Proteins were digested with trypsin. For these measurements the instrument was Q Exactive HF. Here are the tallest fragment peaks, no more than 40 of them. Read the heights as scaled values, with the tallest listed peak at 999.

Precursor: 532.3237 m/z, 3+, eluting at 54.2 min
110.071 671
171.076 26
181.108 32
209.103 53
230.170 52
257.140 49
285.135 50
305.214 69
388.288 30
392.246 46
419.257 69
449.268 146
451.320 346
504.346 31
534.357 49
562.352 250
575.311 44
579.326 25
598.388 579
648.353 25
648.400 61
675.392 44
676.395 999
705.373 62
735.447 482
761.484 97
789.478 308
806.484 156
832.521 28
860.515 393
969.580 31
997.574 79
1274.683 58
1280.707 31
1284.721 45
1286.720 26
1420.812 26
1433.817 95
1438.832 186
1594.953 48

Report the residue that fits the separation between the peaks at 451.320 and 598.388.
A residue mass of 147.068, that of phenylalanine (F), matches the observed gap of 147.068.

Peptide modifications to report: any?
Yes (a TMTpro tag on the N-terminus and a TMTpro tag on K9).

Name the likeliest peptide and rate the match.
(+304.21)-SGLNIAHFK(+304.21)
Estimated probability: 99%
Not ruled out: -

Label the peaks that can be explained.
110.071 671 immonium H
171.076 26 n/a
181.108 32 int AH-CO
209.103 53 int AH
230.170 52 n/a
257.140 49 int HF-CO
285.135 50 int HF
305.214 69 intact tag
388.288 30 n/a
392.246 46 b1
419.257 69 n/a
449.268 146 b2
451.320 346 y1
504.346 31 n/a
534.357 49 a3
562.352 250 b3
575.311 44 n/a
579.326 25 n/a
598.388 579 y2
648.353 25 n/a
648.400 61 a4
675.392 44 n/a
676.395 999 b4
705.373 62 n/a
735.447 482 y3
761.484 97 a5
789.478 308 b5
806.484 156 y4
832.521 28 a6
860.515 393 b6
969.580 31 a7
997.574 79 b7
1274.683 58 n/a
1280.707 31 n/a
1284.721 45 n/a
1286.720 26 n/a
1420.812 26 n/a
1433.817 95 n/a
1438.832 186 n/a
1594.953 48 parent

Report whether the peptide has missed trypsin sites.
There are none.

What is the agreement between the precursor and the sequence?
Using the theoretical m/z of 532.3235, one obtains an error of +0.3 ppm.

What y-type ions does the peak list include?
y1, y2, y3 and y4.